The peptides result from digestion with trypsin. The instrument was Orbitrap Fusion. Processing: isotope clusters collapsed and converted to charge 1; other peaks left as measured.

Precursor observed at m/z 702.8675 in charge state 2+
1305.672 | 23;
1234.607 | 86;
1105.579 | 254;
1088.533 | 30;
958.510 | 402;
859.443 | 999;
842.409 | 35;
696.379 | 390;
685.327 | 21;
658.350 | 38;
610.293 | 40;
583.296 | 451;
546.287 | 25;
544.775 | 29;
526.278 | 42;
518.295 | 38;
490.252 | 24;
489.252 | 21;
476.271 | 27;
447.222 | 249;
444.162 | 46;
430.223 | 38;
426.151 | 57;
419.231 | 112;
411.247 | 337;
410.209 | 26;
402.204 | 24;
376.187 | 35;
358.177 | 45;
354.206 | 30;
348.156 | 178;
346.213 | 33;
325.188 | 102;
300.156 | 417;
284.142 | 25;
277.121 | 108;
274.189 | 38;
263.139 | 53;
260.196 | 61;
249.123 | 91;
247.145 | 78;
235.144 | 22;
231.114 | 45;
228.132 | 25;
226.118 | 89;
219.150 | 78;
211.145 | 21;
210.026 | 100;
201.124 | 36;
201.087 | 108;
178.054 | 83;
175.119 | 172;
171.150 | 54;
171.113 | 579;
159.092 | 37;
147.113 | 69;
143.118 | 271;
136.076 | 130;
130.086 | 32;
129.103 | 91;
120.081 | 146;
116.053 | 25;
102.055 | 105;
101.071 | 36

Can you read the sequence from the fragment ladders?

Converting the precursor at m/z 702.8675 (2+) to neutral mass gives 1403.720 Da.

y series, read from the C-terminus, starting from water plus a proton (19.018):
y1 175.119: +156.101 = R
y2 274.189: +99.070 = V
y3 411.247: +137.058 = H
y4 526.278: +115.031 = D
y5 583.296: +57.018 = G
y6 696.379: +113.083 = L/I
y7 859.443: +163.064 = Y
y8 958.510: +99.067 = V
y9 1105.579: +147.069 = F
y11 1305.672: +200.093 = a gap that could be A + E
Gap from the last y ion to MH+: 99.06 = V

b ladder from the N-terminus, baseline proton = 1.007:
b2 171.113: +170.106 = a gap that could be A + V, or G + L/I
b3 300.156: +129.043 = E
b4 447.222: +147.066 = F
b5 546.287: +99.065 = V

Joining the ladders at b 171.113 and y 1305.672: 71.05 = A

The match is VAEFVYLGDHVR (calculated mass 1403.720 Da). The steps do not tell L from I, so the letters chosen there are not shown by the ladders.

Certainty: 99%
Assignments:
m/z 175.12: y1
m/z 274.19: y2
m/z 411.25: y3
m/z 526.28: y4
m/z 583.30: y5
m/z 696.38: y6
m/z 859.44: y7
m/z 430.22: y7(2+)
m/z 958.51: y8
m/z 1105.58: y9
m/z 1305.67: y11
m/z 171.11: b2
m/z 300.16: b3
m/z 447.22: b4
m/z 546.29: b5
m/z 842.41: y7-NH3
m/z 544.78: y9-NH3(2+)
m/z 143.12: a2
m/z 419.23: a4
m/z 518.30: a5
m/z 201.09: AE internal
m/z 219.15: FV-CO internal
m/z 235.14: VY-CO internal
m/z 247.15: FV internal
m/z 249.12: EF-CO internal
m/z 263.14: VY internal
m/z 277.12: EF internal
m/z 348.16: AEF internal
m/z 358.18: EFV-H2O internal
m/z 376.19: EFV internal
m/z 410.21: FVY internal
m/z 102.06: Imm-E
m/z 120.08: Imm-F
m/z 136.08: Imm-Y